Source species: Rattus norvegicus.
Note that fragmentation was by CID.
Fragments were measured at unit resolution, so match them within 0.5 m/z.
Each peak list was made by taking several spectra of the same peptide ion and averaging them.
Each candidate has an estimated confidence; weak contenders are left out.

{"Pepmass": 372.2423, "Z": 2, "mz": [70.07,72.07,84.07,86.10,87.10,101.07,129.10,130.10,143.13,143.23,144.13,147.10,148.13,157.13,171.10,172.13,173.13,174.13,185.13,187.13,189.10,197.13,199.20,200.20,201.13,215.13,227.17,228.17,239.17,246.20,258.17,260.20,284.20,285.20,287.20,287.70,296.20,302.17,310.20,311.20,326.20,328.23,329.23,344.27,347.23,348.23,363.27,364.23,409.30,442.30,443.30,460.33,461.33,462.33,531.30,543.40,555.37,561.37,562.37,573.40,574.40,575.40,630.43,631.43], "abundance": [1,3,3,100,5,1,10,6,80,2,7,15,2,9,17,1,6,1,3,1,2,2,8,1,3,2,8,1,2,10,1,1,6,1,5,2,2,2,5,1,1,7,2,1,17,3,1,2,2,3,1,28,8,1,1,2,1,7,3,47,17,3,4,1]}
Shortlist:
- LGILTAR: 0.50
- LGLLTAR: 0.50
I/L variants: identical fragment masses.
Peak labels (first sequence):
143.13  a(2)
157.13  y(1)-H2O
171.10  b(2)
246.20  y(2)
284.20  b(3)
287.20  y(5)++
347.23  y(3)
442.30  y(4)-H2O
460.33  y(4)
461.33  y(4) M+1
573.40  y(5)
574.40  y(5) M+1
630.43  y(6)
631.43  y(6) M+1